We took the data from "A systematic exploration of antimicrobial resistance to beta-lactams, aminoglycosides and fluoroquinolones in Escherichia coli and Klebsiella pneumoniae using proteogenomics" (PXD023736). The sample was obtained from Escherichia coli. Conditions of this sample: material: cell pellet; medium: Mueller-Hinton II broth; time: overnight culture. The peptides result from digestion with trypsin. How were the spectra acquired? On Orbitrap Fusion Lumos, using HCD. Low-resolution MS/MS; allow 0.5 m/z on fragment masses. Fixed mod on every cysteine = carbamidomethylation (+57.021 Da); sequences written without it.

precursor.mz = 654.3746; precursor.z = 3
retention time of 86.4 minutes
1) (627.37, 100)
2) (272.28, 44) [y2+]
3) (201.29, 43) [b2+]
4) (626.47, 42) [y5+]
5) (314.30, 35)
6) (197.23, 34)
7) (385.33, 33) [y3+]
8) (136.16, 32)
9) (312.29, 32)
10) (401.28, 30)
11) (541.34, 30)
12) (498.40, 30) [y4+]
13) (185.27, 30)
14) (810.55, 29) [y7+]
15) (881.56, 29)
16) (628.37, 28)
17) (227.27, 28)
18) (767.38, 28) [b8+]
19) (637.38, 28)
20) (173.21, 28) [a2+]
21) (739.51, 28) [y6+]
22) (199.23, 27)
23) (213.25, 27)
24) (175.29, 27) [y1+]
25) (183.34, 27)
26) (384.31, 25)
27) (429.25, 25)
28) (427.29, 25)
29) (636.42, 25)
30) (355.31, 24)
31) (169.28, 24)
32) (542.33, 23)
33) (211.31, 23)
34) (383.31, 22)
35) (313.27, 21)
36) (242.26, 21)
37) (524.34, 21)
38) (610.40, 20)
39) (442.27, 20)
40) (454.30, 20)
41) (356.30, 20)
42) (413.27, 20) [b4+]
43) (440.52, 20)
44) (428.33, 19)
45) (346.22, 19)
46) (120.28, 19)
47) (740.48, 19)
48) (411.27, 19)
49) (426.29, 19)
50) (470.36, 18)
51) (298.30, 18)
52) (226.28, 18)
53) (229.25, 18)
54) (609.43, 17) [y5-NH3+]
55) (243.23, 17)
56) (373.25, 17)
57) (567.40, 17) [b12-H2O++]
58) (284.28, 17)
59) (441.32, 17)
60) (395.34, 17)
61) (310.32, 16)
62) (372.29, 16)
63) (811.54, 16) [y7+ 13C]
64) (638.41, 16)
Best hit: AEPDVAALAELAALQLLPR
Reliability: near certain, 99%
PTMs: none; Chemical formula: C88H149N23O27; Monoisotopic mass: 1960.0993 Da; Precursor error: +1.3 ppm; Explained intensity: 25%; Bond coverage: 10 of 18; Precursor neutral mass: 1960.102 Da